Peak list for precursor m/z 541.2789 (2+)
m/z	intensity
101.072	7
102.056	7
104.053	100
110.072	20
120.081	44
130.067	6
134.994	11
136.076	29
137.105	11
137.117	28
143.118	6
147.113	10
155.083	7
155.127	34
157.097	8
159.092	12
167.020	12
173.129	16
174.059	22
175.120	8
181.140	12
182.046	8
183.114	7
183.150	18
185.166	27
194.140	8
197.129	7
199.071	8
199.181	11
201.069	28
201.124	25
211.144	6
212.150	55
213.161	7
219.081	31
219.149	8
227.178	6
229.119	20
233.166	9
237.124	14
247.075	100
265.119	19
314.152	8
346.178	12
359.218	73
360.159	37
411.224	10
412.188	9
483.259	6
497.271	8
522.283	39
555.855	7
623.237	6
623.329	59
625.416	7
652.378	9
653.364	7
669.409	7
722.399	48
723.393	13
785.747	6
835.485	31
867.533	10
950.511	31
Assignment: MDLVTYFGK(+8.01) [99%]
Calculated mass: 1080.5405 Da; Precursor error: +2.5 ppm; Backbone bonds with an ion: 8 of 8; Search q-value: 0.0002; Protein: 2',3'-cyclic-nucleotide 3'-phosphodiesterase (CNP, P09543); Position in protein: 236-244; Taxon: Homo sapiens
Fragment ions:
mz,ion
155.13,y1+
212.15,y2+
359.22,y3+
522.28,y4+
623.33,y5+
722.40,y6+
835.49,y7+
950.51,y8+
247.08,b2+
360.16,b3+
137.12,y1-H2O+
194.14,y2-H2O+
219.08,a2+
173.13,int. VT-CO
183.11,int. VT-H2O
185.17,int. LV-CO
201.12,int. VT
213.16,int. LV
229.12,int. DL
237.12,int. TY-CO
265.12,int. TY
412.19,int. TYF
104.05,imm. M
120.08,imm. F
136.08,imm. Y

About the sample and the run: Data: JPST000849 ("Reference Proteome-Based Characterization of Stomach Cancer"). Sample: Homo sapiens. Sample conditions: strain: SNU-16; material: cells; health: stomach cancer; fraction: fraction 6. Peptides were generated by digestion with trypsin. Instrument and fragmentation method: Q Exactive, HCD.